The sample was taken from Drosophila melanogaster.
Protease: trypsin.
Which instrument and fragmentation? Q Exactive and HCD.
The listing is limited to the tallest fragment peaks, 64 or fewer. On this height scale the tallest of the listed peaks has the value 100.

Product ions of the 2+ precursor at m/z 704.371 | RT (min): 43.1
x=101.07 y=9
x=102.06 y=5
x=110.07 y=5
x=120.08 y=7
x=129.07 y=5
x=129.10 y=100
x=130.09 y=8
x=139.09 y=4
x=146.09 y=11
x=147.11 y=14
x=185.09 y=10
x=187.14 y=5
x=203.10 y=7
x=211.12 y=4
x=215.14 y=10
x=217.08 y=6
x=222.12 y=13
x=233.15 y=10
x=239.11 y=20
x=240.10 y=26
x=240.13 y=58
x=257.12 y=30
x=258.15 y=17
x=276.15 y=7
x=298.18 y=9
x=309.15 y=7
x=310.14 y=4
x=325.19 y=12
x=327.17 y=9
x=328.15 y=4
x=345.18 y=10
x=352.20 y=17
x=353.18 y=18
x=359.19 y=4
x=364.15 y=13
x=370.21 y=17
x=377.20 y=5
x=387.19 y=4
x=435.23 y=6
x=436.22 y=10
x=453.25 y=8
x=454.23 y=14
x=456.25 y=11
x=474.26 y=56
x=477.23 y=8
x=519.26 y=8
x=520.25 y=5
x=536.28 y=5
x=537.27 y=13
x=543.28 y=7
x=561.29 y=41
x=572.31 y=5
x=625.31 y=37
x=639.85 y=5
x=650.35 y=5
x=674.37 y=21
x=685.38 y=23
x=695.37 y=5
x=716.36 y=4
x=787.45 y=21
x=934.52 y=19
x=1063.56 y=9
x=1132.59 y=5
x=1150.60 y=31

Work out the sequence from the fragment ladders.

The precursor appears at m/z 704.371 with charge 2+; its neutral mass is 1406.727 Da.

y ladder, starting at 19.018 for water plus a proton, read from the C-terminus:
y1 147.11: +128.09 = K
y2 276.15: +129.04 = E
y3 377.20: +101.05 = T
y4 474.26: +97.06 = P
y5 561.29: +87.03 = S
y6 674.37: +113.08 = L/I
y7 787.45: +113.08 = L/I
y8 934.52: +147.07 = F
y9 1063.56: +129.04 = E
y10 1150.60: +87.04 = S
From the last y ion to the intact peptide (MH+): 257.13 = possibly A + W, or E + K, or R + T (order not shown)

Series: b; read from: N-terminus; start: a proton (1.007):
b2 258.15: +257.14 = possibly E + K, or R + T (order not shown)
b3 345.18: +87.03 = S
b? 1132.59: +787.41 = an unassigned stretch
From: last b ion; to: whole peptide (MH+ - H2O); difference: 257.13 = possibly A + W, or E + K, or R + T (order not shown)

So far the sequence reads {257.14}SEFLLSPTEK, with masses in place of the unread parts. Any L could be I.

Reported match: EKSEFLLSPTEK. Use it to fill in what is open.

EK weighs 257.138, for the gap of 257.14.
Calculated mass 1406.729 Da; observed 1406.727 Da.

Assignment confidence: 99%
Identified fragments:
102.06  a1
120.08  imm(F)
129.10  y1-H2O
130.09  y1-NH3
147.11  y1
185.09  int(SP)
217.08  int(SE)
240.13  b2-H2O
258.15  b2
276.15  y2
298.18  int(LSP)
327.17  b3-H2O
328.15  b3-NH3
345.18  b3
359.19  y3-H2O
364.15  int(SEF)
377.20  y3
474.26  y4
477.23  int(SEFL)
543.28  y5-H2O
561.29  y5
639.85  y11++
674.37  y6
695.37  parent-H2O++
716.36  b6-H2O
787.45  y7
934.52  y8
1063.56  y9
1132.59  b10
1150.60  y10